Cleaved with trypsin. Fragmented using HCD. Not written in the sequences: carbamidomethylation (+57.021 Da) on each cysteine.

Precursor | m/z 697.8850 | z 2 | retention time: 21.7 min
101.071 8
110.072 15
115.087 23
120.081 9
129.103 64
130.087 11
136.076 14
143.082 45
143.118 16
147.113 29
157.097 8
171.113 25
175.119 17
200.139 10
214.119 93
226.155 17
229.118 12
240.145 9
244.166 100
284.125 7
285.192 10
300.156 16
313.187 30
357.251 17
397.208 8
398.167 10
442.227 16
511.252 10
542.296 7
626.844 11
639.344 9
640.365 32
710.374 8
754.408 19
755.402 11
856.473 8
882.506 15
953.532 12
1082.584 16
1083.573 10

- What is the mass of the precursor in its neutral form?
  The expression (m/z − 1.00728) × 2 evaluates to 1393.755 Da.

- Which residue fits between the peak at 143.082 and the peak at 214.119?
  Gap of 71.037 observed, consistent with residue mass 71.037 for alanine (A).

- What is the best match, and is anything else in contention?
  (+43.01)-VAVEAKNPADLPK, firm

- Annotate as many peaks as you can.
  {"a1": 115.09, "y1-H2O": 129.10, "y1-NH3": 130.09, "b1": 143.08, "AV-CO internal": 143.12, "y1": 147.11, "AV internal": 171.11, "AK internal": 200.14, "b2": 214.12, "y2-H2O": 226.16, "VE internal": 229.12, "y2": 244.17, "PAD internal": 284.13, "a3": 285.19, "AVE internal": 300.16, "b3": 313.19, "y3": 357.25, "PADL internal": 397.21, "NPAD internal": 398.17, "b4": 442.23, "b10-NH3++": 511.25, "y12++": 626.84, "y6": 640.37, "y7": 754.41, "b7": 755.40, "y8": 882.51, "y9": 953.53, "y10": 1082.58}

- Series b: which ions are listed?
  b1, b2, b3, b4 and b7.

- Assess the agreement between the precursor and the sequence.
  Since the calculated m/z is 697.8855, the error works out to -0.8 ppm.

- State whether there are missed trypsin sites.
  1 missed, following K6.